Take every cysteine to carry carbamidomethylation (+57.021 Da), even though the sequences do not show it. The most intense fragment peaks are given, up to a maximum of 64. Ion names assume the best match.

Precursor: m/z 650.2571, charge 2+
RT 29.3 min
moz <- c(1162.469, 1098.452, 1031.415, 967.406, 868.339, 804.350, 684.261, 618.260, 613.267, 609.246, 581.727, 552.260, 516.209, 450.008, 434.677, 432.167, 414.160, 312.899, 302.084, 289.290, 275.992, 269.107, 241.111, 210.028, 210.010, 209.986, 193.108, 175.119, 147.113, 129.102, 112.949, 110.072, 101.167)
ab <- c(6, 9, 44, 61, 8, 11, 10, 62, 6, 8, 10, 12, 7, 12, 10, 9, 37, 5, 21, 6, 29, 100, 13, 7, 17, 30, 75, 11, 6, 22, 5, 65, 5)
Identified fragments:
m/z 110.072: H immonium
m/z 175.119: y1
m/z 241.111: a2
m/z 269.107: b2
m/z 414.160: b3-H2O
m/z 432.167: b3
m/z 434.677: y6++
m/z 516.209: y7++
m/z 552.260: y4-CH4SO
m/z 581.727: y8++
m/z 618.260: precursor-CH4SO++
m/z 684.261: b5
m/z 804.350: y6-CH4SO
m/z 868.339: y6
m/z 967.406: y7-CH4SO
m/z 1031.415: y7
m/z 1098.452: y8-CH4SO
m/z 1162.469: y8
Candidates, best first:
1. HMYHDM(+15.99)YMR | 55%
2. HMYHDMYM(+15.99)R | 40%
Too few site-determining ions to place the modification firmly.

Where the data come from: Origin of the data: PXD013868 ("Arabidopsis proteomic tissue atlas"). Material from Arabidopsis thaliana was analysed. Sample conditions: strain: Columbia-0; genotype: wild type. Digestion protease: trypsin. The instrument was Q Exactive HF, and the fragmentation method was HCD.